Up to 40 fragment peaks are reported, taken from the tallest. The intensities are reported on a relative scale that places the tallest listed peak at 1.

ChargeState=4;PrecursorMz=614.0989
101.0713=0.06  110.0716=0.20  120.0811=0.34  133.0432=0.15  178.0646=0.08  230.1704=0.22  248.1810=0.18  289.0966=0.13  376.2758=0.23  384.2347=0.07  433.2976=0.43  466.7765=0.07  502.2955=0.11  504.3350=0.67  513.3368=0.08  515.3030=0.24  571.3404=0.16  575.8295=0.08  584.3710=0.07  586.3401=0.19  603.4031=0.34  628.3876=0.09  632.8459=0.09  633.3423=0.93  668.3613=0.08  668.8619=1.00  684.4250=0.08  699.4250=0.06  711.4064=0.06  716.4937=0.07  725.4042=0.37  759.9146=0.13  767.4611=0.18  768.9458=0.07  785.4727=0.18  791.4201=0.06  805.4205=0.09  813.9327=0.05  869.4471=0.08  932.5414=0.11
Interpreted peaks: b8(2+) at 668.86; b7(2+) at 633.34; y3 at 504.34; y2 at 433.30; b9(2+) at 725.40; y4 at 603.40; imm(F) at 120.08; y1 at 376.28; tag ion at 230.17; y9-NH3(2+) at 586.34; imm(C(cam)) at 133.04; int(C[Carbamidomethyl]Q) at 289.10; b5(2+) at 502.30; b4 at 932.54; b10(2+) at 805.42; b11(2+) at 869.45; b6(2+) at 575.83; b4(2+) at 466.78; y5 at 716.49; imm(Q) at 101.07
Possible identities: {"[TMT6plex]-SK[TMT6plex]EEAFDAIC[Carbamidomethyl]QLVAGK[TMT6plex]": "99%"}
Mods: a TMT 6/10/11-plex tag on the N-terminus, a TMT 6/10/11-plex tag on K2, carbamidomethylation on C10 and a TMT 6/10/11-plex tag on K16; Protein's organism: Homo sapiens; Observed mass: 2452.366 Da

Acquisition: The sample is from Homo sapiens. Sample details: run type: fraction series; material: synovial tissue; mixed groups: rheumatoid arthritis pools and osteoarthritis pools; extract: high pH reversed-phase peptide fraction. Digestion enzyme: trypsin. Which instrument and fragmentation? Q Exactive and HCD.